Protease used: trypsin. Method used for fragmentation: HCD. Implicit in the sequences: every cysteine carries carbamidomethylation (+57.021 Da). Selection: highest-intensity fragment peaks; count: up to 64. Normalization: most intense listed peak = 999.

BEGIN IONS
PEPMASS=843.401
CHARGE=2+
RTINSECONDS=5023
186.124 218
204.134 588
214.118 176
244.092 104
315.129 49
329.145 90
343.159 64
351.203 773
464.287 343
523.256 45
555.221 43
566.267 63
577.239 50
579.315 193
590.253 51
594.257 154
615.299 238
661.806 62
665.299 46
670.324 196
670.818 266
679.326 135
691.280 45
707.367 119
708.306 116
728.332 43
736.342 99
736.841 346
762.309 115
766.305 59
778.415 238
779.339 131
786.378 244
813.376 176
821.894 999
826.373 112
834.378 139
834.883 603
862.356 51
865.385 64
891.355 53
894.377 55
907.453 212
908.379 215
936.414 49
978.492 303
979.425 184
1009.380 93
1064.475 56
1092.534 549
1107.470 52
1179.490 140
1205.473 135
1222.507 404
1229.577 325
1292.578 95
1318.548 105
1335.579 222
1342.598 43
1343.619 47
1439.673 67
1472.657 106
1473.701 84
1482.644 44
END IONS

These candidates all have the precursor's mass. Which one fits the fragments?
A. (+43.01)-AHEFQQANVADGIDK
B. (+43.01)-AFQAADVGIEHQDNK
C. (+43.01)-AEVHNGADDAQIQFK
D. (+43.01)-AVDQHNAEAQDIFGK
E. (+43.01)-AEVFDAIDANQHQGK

D fits best.

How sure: very strong, 99%
Ion assignments: 186.124 a2+, 204.134 y2+, 214.118 b2+, 244.092 int. DQ, 315.129 int. NAE, 329.145 b3+, 343.159 int. VDQ, 351.203 y3+, 464.287 y4+, 566.267 a5+, 577.239 b5-NH3+, 579.315 y5+, 594.257 b5+, 615.299 y11++, 670.324 y12-H2O++, 670.818 y12-NH3++, 679.326 y12++, 691.280 b6-NH3+, 707.367 y6+, 708.306 b6+, 728.332 y13-NH3++, 736.841 y13++, 762.309 b7-NH3+, 778.415 y7+, 779.339 b7+, 786.378 y14++, 834.378 precursor-H2O++, 834.883 precursor-NH3++, 891.355 b8-NH3+, 907.453 y8+, 908.379 b8+, 978.492 y9+, 979.425 b9+, 1092.534 y10+, 1107.470 b10+, 1205.473 b11-NH3+, 1222.507 b11+, 1229.577 y11+, 1318.548 b12-NH3+, 1335.579 b12+, 1472.657 y13+, 1482.644 b13+